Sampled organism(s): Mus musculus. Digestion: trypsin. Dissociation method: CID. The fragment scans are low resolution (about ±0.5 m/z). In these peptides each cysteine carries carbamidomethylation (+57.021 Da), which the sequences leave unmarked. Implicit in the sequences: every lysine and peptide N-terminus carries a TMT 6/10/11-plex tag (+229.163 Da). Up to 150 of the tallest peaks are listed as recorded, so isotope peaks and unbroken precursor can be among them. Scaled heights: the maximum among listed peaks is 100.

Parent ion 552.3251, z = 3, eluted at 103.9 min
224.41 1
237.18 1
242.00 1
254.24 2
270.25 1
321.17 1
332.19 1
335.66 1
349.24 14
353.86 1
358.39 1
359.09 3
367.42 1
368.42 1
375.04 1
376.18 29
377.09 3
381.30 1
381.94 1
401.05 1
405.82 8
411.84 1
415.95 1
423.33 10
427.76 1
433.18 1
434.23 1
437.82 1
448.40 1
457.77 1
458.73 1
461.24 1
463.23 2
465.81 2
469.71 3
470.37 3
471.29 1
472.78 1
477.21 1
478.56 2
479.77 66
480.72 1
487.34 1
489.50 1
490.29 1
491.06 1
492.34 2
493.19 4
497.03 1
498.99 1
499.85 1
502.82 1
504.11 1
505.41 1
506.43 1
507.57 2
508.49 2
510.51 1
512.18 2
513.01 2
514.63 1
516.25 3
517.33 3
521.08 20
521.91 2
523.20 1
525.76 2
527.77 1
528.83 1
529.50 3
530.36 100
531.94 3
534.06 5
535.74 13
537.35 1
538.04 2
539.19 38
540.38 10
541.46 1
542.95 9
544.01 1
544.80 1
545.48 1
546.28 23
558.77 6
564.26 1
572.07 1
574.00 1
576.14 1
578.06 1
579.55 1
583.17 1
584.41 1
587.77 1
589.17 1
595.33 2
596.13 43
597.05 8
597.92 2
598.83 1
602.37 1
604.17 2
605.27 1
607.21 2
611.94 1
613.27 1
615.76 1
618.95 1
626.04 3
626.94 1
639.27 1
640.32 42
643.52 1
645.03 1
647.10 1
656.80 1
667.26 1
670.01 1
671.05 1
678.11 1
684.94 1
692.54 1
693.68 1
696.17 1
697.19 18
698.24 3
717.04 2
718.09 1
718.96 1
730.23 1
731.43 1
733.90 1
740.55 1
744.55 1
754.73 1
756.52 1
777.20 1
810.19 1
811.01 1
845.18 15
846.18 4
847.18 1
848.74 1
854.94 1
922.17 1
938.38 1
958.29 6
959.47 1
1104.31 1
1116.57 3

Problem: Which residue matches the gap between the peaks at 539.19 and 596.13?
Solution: The difference is 56.94, which corresponds to glycine (G), residue mass 57.02.

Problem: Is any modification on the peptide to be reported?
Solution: None to report.

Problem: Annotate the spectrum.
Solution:
y1	376.18
y2	539.19
y3	596.13
y4	697.19
y4²⁺	349.24
y5²⁺	405.82
y6²⁺	469.71
b4	717.04
b5	845.18
b5²⁺	423.33
b6	958.29
b6²⁺	479.77
b7²⁺	530.36
b8	1116.57
b8²⁺	558.77
b9²⁺	640.32
y2-H2O or b7-H2O²⁺	521.08
prec-H2O³⁺	546.28
y1 iso1	377.09
y2 iso1	540.38
y3 iso1	597.05
y4 iso1	698.24
b4 iso1	718.09
b5 iso1	846.18
b6 iso1	959.47

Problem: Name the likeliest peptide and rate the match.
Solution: TCLLQITGYK (prob. 99%)

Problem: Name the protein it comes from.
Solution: ELMO domain-containing protein 2 (Elmod2, Q8BGF6), residues 97 to 106.